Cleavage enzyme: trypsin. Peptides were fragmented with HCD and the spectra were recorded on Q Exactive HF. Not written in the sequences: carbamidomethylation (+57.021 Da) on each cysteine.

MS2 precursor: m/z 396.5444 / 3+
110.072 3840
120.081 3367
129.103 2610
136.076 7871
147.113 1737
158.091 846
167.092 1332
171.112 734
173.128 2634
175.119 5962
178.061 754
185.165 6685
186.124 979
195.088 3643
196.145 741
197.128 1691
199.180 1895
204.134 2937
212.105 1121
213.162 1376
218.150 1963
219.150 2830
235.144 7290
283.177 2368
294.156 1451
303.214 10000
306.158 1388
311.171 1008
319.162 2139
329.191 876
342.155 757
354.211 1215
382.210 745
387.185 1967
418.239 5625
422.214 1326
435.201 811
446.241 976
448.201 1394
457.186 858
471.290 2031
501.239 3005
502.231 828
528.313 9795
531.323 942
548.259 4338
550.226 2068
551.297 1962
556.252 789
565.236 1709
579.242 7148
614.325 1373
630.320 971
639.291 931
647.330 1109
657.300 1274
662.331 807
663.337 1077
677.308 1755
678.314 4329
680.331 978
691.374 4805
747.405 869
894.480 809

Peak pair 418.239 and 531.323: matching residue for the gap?
The step is 113.084; leucine or isoleucine (L/I) has residue mass 113.084 and matches it.

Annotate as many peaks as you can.
175.119 = y1; 303.214 = y2; 418.239 = y3; 531.323 = y4; 747.405 = y6; 894.480 = y7; 294.156 = b3; 556.252 = b5; 657.300 = b6; 158.091 = y1-NH3; 639.291 = b6-H2O; 129.103 = a2; 342.155 = internal-GHF; 457.186 = internal-GHFD; 110.072 = imm. H; 120.081 = imm. F

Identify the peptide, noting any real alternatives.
{"VGHFDTLN[Deamidated]KR": "near certain, 99%"}

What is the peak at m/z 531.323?
The signal at m/z 531.323 corresponds to y4, namely the last 4 residues (LNKR), charge 1+.